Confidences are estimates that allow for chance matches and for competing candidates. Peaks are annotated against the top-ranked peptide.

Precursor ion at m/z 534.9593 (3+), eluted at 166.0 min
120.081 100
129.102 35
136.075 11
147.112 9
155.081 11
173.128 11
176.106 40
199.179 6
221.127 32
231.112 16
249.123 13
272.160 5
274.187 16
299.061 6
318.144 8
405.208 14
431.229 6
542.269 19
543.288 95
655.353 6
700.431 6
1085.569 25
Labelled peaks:
immonium F 120.081
y10(2+) 543.288
y1-H2O 129.102
a2 221.127
y10 1085.569
y5 542.269
b2-H2O 231.112
y4 405.208
b2 249.123
immonium Y 136.075
int. PG 155.081
y1 147.112
int. PGY 318.144
int. PGYL 431.229
y6 655.353
int. TLG 272.160
Ranking:
1. FTLGVPGYLIHGSNK: 90%
Elemental formula: C75H115N19O20
Error: -0.3 ppm
Source protein: L,D-TPase catalytic domain-containing protein (PP_2320, Q88KH0)
Residues: 183-197

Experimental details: Sample species: Pseudomonas putida KT2440. Sample details: strain: PaW85 (KT2440 isogenic); material: whole cells; genotype: rluA deletion; medium: M9 glucose + casamino acids; time: mid-log phase. Protein cleavage by trypsin. The peptides were measured on LTQ Orbitrap XL.